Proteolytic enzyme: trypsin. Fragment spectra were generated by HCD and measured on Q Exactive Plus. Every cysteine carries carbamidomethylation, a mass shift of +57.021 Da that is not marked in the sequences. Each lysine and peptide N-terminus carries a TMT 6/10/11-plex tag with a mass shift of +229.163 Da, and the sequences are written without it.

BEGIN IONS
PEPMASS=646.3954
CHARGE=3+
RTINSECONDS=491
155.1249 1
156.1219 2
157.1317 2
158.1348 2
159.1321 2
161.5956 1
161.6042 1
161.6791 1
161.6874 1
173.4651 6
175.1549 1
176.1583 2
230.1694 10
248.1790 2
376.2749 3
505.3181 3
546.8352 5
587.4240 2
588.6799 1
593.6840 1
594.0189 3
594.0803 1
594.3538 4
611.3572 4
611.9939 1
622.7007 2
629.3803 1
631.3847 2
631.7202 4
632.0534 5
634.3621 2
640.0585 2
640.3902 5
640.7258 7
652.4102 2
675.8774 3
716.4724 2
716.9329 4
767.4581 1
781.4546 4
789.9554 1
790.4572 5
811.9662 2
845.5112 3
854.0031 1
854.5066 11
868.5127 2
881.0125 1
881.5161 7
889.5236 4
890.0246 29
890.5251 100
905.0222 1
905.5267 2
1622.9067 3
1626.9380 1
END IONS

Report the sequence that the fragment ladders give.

With a charge of 3+, the precursor at m/z 646.3954 amounts to 1936.164 Da as a neutral molecule.

y-ion series, C-terminus onward, starting at 19.018 (water plus a proton):
y1 376.2749: +357.2571 = K(+229.16)
y2 505.3181: +129.0432 = E
y3 634.3621: +129.0440 = E
Remaining mass between the last y ion and MH+: 1302.81 = a stretch of undetermined residues

b ions, from the N-terminus, starting at a proton (1.007):
b1 587.4240: +586.4167 = K(+229.16) with the terminal +229.16
b2 716.4724: +129.0484 = E
b3 845.5112: +129.0388 = E

Across the two ladders, b 845.5112 to the complement of y 634.3621: 458.31 = perhaps K(+229.16) + T (order unknown)

Reading, N- to C-terminus: KEE[458.31]EEK (unresolved stretches are given as masses).

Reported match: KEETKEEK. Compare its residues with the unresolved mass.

458.31 Da is TK[+229.1629], whose residues add up to 458.306.
The peptide's calculated mass is 1936.165 Da.

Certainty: 0.99
Peak assignments:
230.1694: tag ion
376.2749: y1
505.3181: y2
546.8352: y5++
587.4240: b1
611.3572: y6++
634.3621: y3
640.3902: parent-H2O+++
640.7258: parent-H2O+++ iso1
652.4102: b5++
675.8774: y7++
716.4724: b2
716.9329: b6++
781.4546: b7++
845.5112: b3